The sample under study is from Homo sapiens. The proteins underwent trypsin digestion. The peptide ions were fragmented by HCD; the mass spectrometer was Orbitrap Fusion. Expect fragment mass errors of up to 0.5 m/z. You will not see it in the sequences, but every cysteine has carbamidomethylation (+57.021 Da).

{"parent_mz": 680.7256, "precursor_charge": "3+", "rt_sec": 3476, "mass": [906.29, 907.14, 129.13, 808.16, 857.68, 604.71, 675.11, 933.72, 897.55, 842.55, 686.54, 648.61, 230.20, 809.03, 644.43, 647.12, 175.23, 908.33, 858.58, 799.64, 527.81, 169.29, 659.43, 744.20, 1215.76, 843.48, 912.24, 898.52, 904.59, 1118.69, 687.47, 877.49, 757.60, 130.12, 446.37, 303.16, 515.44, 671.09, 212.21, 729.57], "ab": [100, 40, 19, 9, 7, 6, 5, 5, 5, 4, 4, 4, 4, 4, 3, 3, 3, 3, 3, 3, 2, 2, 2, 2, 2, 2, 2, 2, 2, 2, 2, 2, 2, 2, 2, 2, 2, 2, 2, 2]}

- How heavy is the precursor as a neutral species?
  Multiplying (m/z − 1.00728) by 3 gives a neutral mass of 2039.155 Da.

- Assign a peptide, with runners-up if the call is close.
  TKPVQDRPTLFLEVIQR (99%)

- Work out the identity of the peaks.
  y1+ = 175.23, b2+ = 230.20, y15+++ = 604.71, y5+ = 644.43, y16+++ = 647.12, precursor-H2O+++ = 675.11, y11++ = 686.54, y12++ = 744.20, y13++ = 808.16, y14++ = 857.68, y15++ = 906.29, b16++ = 933.72, y10+ = 1215.76